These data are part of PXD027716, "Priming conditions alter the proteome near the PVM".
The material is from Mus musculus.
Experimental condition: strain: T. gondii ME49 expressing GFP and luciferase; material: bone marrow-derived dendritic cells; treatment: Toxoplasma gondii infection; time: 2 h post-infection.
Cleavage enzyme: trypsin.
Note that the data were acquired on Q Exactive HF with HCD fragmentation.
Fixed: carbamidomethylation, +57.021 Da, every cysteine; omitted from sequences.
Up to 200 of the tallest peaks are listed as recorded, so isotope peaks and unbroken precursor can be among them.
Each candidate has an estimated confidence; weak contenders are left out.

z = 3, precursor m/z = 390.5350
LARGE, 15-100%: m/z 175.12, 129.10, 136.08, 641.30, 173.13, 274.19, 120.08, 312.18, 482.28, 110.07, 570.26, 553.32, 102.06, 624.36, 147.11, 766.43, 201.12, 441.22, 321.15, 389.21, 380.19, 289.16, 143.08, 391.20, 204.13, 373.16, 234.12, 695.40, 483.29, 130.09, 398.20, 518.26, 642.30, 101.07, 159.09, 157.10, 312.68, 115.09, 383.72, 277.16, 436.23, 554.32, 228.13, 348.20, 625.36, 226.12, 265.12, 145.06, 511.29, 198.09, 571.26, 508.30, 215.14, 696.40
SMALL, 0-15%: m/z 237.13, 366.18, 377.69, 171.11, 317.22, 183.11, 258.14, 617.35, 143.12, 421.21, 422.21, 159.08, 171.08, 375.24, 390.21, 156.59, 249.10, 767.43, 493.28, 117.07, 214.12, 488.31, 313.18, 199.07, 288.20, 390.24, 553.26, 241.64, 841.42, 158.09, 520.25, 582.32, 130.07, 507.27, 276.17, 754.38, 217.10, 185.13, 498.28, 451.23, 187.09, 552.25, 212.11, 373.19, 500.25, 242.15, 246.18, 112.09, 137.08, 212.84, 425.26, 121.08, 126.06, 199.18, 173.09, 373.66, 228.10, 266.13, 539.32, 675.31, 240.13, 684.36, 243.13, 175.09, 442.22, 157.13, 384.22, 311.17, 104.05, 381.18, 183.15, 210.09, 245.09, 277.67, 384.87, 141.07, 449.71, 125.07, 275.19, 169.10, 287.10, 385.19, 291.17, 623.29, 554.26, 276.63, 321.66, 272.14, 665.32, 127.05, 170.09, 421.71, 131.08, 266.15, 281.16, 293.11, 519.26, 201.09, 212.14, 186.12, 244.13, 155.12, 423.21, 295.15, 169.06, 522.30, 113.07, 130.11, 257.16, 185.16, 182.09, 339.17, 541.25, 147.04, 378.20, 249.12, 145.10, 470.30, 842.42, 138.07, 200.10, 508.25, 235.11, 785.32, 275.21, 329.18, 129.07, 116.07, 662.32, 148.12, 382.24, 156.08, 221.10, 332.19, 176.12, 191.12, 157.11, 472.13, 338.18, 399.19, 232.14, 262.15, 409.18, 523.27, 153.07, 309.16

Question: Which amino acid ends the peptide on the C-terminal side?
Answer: Arginine, i.e. R.

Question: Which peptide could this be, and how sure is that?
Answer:
  QSLSLAEEHR (99%)

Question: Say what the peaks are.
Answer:
m/z 101.07: a(1)
m/z 102.06: immonium E
m/z 110.07: immonium H
m/z 112.09: immonium R-NH3
m/z 156.59: y(2) 2+
m/z 157.11: y(1)-H2O
m/z 158.09: y(1)-NH3
m/z 175.12: y(1)
m/z 176.12: y(1) isotope
m/z 198.09: b(2)-H2O
m/z 199.07: b(2)-NH3
m/z 212.11: y(3)-H2O 2+
m/z 276.63: y(4)-H2O 2+
m/z 295.15: y(2)-NH3
m/z 311.17: b(3)-H2O
m/z 312.18: y(2)
m/z 313.18: y(2) isotope
m/z 321.15: y(5) 2+
m/z 321.66: y(5) 2+ isotope
m/z 329.18: b(3)
m/z 377.69: y(6) 2+
m/z 378.20: y(6) 2+ isotope
m/z 398.20: b(4)-H2O
m/z 399.19: b(4)-NH3
m/z 421.21: y(7) 2+
m/z 421.71: y(7) 2+ isotope
m/z 423.21: y(3)-H2O
m/z 441.22: y(3)
m/z 442.22: y(3) isotope
m/z 511.29: b(5)-H2O
m/z 552.25: y(4)-H2O
m/z 570.26: y(4)
m/z 571.26: y(4) isotope
m/z 582.32: b(6)-H2O
m/z 623.29: y(5)-H2O
m/z 641.30: y(5)
m/z 642.30: y(5) isotope
m/z 754.38: y(6)
m/z 841.42: y(7)
m/z 842.42: y(7) isotope
Another precursor seems to contribute: GSTGVAAAAGLHR, 3+, precursor 389.88. Ions: b(2) 145.06, y(3) 425.26, y(4) 482.28, y(5) 553.32, y(6) 624.36, y(7) 695.40, y(8) 766.43